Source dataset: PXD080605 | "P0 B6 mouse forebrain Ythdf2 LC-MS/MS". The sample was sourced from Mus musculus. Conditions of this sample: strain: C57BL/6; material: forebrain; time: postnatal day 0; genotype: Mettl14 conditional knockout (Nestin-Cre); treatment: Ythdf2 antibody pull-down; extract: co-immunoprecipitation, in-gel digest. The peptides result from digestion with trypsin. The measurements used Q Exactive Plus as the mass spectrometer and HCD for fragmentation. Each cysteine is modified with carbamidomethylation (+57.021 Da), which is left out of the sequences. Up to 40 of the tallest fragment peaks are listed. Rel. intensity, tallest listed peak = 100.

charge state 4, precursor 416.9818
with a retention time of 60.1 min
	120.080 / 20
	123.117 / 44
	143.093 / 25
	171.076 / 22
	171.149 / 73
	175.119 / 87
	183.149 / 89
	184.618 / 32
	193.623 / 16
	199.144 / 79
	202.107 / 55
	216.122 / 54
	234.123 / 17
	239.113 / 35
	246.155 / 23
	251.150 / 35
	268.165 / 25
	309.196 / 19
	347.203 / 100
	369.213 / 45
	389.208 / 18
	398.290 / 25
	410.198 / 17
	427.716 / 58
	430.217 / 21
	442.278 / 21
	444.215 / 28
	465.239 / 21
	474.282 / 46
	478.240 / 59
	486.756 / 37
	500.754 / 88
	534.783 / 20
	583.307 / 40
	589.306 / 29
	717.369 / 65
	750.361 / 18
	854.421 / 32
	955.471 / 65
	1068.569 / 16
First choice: VVSTLPITHQDWLR (prob. 0.99)
Modifications: none
Chemical formula: C76H121N21O21
Precursor mass error: -3.9 ppm
Bond coverage: 9 of 13
Peak assignments: 171.149 is a2, 175.119 is y1, 199.144 is b2, 239.113 is internal TH, 268.165 is b3-18, 369.213 is b4-18, 389.208 is y9^3+, 427.716 is y6^2+, 474.282 is y3, 478.240 is y7^2+, 534.783 is y8^2+, 583.307 is y9^2+, 589.306 is y4, 717.369 is y5, 854.421 is y6, 955.471 is y7, 1068.569 is y8